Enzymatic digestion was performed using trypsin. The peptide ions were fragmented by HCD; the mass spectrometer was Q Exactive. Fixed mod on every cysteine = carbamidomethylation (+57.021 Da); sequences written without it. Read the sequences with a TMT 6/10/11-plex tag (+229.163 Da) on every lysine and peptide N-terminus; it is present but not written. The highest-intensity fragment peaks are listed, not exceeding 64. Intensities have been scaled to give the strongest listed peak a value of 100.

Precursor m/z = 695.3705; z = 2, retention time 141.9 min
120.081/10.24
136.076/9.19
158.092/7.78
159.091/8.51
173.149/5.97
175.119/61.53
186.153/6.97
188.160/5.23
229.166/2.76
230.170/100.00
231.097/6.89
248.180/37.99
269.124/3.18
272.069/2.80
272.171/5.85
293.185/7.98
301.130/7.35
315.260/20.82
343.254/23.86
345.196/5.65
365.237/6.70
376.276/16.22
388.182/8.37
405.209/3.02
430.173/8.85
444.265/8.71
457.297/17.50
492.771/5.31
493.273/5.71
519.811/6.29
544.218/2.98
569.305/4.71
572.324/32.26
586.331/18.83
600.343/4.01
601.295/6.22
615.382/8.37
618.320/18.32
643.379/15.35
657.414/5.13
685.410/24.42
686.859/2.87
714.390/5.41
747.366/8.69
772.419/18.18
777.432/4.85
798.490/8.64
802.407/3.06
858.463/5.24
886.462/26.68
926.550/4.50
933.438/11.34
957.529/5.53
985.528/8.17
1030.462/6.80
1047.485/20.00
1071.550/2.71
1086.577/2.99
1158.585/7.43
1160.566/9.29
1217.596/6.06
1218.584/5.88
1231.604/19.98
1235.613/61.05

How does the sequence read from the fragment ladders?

The precursor at m/z 695.3705, charge 2+, has a neutral mass of 1388.726 Da.

The y series is read from the C-terminus and starts from water plus a proton (19.018):
y1 175.119: +156.101 = R
y3 405.209: +230.090 = tentatively E + T, or M + V, order unknown
y5 618.320: +213.111 = tentatively G + R, or N + V, order unknown
y6 747.366: +129.046 = E
y7 933.438: +186.072 = W
y8 1047.485: +114.047 = N
Difference between MH+ and the last y ion: 342.25 = L/I with the terminal +229.16

The b-ion series, read from the N-terminus, with a start of 1.007 (one proton):
b1 343.254: +342.247 = L/I with the terminal +229.16
b2 457.297: +114.043 = N
b3 643.379: +186.082 = W
b4 772.419: +129.040 = E
b5 886.462: +114.043 = N
b6 985.528: +99.066 = V
b7 1086.577: +101.049 = T
MH+ less water exceeds the last b ion by 285.15, corresponding to tentatively E + R, or V + W, order unknown

Joining the ladders at b 1086.577 and y 175.119: 129.04 = E

The assignment is INWENVTER, and calculation gives its mass as 1388.725 Da. These steps cannot tell L from I.

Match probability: 99%
Ion assignments:
158.092	y1-NH3
159.091	W immonium
175.119	y1
230.170	tag ion
315.260	a1
343.254	b1
388.182	y3-NH3
405.209	y3
430.173	internal NWE
457.297	b2
544.218	internal NWEN
601.295	y5-NH3
615.382	a3
618.320	y5
643.379	b3
686.859	p-NH3^2
747.366	y6
772.419	b4
858.463	a5
886.462	b5
933.438	y7
957.529	a6
985.528	b6
1030.462	y8-NH3
1047.485	y8
1086.577	b7